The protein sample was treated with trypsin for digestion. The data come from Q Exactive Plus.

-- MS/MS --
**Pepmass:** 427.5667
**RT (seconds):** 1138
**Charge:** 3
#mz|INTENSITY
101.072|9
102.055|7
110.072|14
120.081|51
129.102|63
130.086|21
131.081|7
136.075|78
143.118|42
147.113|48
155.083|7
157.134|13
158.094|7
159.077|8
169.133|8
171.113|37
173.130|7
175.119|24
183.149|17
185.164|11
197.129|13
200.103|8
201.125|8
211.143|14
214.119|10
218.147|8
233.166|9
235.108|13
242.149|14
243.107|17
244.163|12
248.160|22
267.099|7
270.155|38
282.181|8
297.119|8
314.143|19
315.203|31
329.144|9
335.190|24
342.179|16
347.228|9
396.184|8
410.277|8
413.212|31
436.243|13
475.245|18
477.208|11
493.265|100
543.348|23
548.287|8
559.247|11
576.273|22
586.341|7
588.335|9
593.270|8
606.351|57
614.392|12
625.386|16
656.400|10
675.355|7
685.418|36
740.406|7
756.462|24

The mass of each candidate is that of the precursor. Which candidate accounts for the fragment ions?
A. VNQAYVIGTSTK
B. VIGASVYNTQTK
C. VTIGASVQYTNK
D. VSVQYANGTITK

VNQAYVIGTSTK, labeled A. Counting the matched b and y ions gives 11 for A, 2 for B, 3 for C and 2 for D.

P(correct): 99%
Fragment annotation: {"147.113": "y1", "248.160": "y2", "335.190": "y3", "436.243": "y4", "493.265": "y5", "606.351": "y6", "214.119": "b2", "342.179": "b3", "413.212": "b4", "576.273": "b5", "675.355": "b6", "129.102": "y1-18", "130.086": "y1-17", "475.245": "y5-18", "588.335": "y6-18", "396.184": "b4-17", "559.247": "b5-17", "548.287": "a5", "477.208": "int NQAY", "101.072": "imm Q", "136.075": "imm Y"}